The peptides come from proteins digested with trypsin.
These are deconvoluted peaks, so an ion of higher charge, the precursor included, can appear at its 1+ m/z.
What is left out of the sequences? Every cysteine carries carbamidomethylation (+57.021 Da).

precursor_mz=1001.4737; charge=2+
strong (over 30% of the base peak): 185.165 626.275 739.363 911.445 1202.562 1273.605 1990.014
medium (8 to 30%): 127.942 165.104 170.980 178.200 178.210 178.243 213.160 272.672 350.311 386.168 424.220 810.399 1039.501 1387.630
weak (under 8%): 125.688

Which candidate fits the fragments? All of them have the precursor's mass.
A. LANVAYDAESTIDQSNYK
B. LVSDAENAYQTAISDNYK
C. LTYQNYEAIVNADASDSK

Chosen: B (LVSDAENAYQTAISDNYK). For the b and y ions, the match counts are 1 for A, 10 for B and 0 for C.

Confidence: secure, 99%
Peak annotations:
mz,ion
626.275,y(5)
185.165,a(2)
1202.562,y(10)
911.445,y(8)
1273.605,y(11)
739.363,y(6)
1039.501,y(9)
1387.630,y(12)
424.220,y(3)
810.399,y(7)
213.160,b(2)
386.168,internal AENA